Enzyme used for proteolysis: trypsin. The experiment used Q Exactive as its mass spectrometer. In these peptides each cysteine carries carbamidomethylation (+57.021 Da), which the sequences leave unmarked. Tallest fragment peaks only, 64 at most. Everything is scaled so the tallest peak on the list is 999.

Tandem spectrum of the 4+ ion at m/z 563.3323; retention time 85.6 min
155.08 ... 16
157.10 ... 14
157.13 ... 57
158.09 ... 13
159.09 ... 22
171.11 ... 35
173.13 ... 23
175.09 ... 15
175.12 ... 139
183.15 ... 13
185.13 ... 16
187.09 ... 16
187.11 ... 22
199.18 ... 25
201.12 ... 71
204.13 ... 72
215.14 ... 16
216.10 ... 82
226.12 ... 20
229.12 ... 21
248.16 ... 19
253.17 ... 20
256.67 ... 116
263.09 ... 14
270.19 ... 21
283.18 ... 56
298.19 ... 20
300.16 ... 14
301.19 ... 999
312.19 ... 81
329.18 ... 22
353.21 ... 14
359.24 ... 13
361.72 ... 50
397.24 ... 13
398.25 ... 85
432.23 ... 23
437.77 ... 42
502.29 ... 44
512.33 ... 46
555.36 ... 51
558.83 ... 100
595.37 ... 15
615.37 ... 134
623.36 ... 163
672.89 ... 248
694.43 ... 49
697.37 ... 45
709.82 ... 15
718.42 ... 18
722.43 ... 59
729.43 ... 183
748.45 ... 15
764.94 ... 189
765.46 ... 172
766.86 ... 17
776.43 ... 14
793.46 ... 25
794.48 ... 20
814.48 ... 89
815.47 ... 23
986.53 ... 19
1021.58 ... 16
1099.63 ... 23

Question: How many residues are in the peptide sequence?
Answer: Peptide length = 19 residues.

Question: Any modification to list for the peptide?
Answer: Negative.

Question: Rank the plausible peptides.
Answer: LRQPQVALDILERYPVLAR (prob. 99%)

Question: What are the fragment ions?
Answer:
AL-28 internal	157.13
y1-17	158.09
VA internal	171.11
y1	175.12
AL internal	185.13
LD-28 internal	201.12
QP internal	226.12
LD internal	229.12
b4^2+	248.16
b2-17	253.17
b2	270.19
ALD internal	300.16
b5^2+	312.19
b6-17^2+	353.21
y3	359.24
b6^2+	361.72
b7^2+	397.24
b3	398.25
y7^2+	437.77
y8^2+	502.29
y5	555.36
y9^2+	558.83
a5	595.37
y10^2+	615.37
b5	623.36
y11^2+	672.89
y6	718.42
b6	722.43
y12^2+	729.43
y13^2+	764.94
b7-17	776.43
b7	793.46
y14^2+	814.48
y8-17	986.53
b9	1021.58
y9-17	1099.63

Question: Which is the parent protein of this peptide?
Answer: Lantibiotic modification protein (MXAN_2857, Q1D8F5), residues 219 to 237.